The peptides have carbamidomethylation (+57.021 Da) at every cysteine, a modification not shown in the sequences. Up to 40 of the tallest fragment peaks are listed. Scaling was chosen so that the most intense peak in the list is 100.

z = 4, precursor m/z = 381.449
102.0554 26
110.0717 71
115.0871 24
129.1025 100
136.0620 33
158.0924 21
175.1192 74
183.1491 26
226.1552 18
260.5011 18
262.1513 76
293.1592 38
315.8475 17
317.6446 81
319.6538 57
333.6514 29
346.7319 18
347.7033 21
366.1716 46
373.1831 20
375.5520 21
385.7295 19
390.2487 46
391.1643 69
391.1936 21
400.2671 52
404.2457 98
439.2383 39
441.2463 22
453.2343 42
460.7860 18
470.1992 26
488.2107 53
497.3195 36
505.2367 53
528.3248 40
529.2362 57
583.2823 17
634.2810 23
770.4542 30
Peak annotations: 175.1192 (y1); 262.1513 (y2); 391.1936 (y3); 505.2367 (y4); 528.3248 (b4); 453.2343 (b7²⁺); 158.0924 (y1-NH3); 373.1831 (y3-H2O); 488.2107 (y4-NH3); 347.7033 (b6-H3PO4²⁺); 404.2457 (b7-H3PO4²⁺); 460.7860 (b8-H3PO4²⁺); 102.0554 (imm E)
Top candidate: DRKKS(ph)PIINESR
Chance of being right: 99%
Not ruled out: n/a
PTMs: phosphorylation on S5; Elemental formula: C60H108N21O23P; Calculated monoisotopic mass: 1521.7665 Da; Intensity explained: 35%; Protein match: Serine/threonine-protein kinase PRP4 homolog (PRP4K, Q13523); Stretches of unproven order: D1-K4, S5-I7

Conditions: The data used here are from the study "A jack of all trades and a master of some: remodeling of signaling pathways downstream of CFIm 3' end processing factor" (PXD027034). Sample from Homo sapiens. Sample details: material: cultured cells (cell line). The data come from Q Exactive HF.